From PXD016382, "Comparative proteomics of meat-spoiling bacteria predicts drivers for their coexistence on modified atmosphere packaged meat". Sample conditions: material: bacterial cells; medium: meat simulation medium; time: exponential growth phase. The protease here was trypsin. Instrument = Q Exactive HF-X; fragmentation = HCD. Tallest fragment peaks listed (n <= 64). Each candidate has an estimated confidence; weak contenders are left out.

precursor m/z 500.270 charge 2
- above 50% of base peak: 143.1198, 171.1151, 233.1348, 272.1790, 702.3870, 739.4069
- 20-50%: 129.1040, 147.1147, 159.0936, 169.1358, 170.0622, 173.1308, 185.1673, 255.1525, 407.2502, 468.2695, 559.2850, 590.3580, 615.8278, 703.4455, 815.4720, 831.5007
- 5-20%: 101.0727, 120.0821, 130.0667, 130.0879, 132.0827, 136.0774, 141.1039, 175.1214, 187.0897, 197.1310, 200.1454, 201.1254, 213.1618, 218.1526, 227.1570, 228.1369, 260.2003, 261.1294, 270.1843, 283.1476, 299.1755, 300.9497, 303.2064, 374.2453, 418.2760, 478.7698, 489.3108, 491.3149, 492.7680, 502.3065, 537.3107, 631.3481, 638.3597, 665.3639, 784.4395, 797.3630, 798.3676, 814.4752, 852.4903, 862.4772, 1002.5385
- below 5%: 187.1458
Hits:
  M[Oxidation]ITTYNLK - high, 99%
Modified residues: oxidation on M1
Theoretical neutral mass: 998.5107 Da
Bonds covered: 7 of 7
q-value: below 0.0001
Precursor neutral mass: 998.525 Da
Order not fixed by the main ion series: none
Fragment assignments: a_2 = 233.1348, y_6 = 739.4069, y_1 = 147.1147, y_1-H2O = 129.1040, precursor-CH4SO++ = 468.2695, y_3 = 374.2453, y_1-NH3 = 130.0879, y_5 = 638.3597, immonium Y = 136.0774, y_4 = 537.3107, b_2-CH4SO = 197.1310, b_2 = 261.1294, y_2 = 260.2003, y_7 = 852.4903